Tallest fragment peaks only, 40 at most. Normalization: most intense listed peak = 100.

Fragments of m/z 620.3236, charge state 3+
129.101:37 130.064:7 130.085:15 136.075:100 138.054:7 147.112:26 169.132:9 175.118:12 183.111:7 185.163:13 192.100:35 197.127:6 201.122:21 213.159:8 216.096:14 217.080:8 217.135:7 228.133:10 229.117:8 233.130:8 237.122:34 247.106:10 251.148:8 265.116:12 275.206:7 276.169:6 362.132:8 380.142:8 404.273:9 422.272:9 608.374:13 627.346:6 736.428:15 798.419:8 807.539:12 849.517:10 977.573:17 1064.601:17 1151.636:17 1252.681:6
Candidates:
1. YTDLNTSSGAIQSVFKK - 0.99
Mods: none
Precursor error: +0.9 ppm
Stretches of unproven order: Y1-T2, L4-N5, G9-A10, S13-V14
Annotated peaks: {"y1+": 147.11, "y2+": 275.21, "y3+": 422.27, "y5+": 608.37, "y6+": 736.43, "y7+": 849.52, "y9+": 977.57, "y10+": 1064.60, "y11+": 1151.64, "y12+": 1252.68, "b2+": 265.12, "b3+": 380.14, "y1-H2O+": 129.10, "y1-NH3+": 130.09, "b2-H2O+": 247.11, "b3-H2O+": 362.13, "a2+": 237.12, "int. DL-CO": 201.12, "int. NT": 216.10, "int. TD": 217.08, "int. LN": 228.13, "int. DL": 229.12, "int. FK": 276.17, "imm(Y)": 136.08}

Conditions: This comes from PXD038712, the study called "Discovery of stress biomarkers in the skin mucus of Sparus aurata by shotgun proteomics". The analysed material came from Sparus aurata. Sample details: material: skin mucus; treatment: repeated net-handling. The protease here was trypsin. The measurements were made on Q Exactive.